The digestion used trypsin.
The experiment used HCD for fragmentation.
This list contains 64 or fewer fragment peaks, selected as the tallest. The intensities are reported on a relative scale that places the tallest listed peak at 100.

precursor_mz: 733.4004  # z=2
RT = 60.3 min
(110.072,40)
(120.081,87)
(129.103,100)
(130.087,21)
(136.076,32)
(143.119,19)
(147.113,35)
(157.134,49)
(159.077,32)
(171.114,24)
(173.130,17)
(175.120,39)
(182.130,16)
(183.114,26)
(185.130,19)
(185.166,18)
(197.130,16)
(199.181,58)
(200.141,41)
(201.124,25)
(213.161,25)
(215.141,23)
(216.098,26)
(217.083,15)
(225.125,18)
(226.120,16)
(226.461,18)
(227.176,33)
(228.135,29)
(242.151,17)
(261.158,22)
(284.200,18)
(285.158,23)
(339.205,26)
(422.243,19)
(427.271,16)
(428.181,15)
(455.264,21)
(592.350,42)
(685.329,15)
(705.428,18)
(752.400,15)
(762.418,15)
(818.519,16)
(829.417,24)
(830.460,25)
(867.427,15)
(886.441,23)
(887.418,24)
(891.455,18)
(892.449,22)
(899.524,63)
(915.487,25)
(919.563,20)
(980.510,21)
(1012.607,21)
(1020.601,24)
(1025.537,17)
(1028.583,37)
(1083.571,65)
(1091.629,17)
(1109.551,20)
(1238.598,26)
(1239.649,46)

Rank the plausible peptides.
TGSEATTLIGLFQK [confident, 99%]

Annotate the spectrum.
120.081: Imm-F
129.103: y1-H2O
130.087: y1-NH3
147.113: y1
159.077: b2
422.243: y3
428.181: b5-H2O
592.350: y5
705.428: y6
818.519: y7
919.563: y8
1020.601: y9
1091.629: y10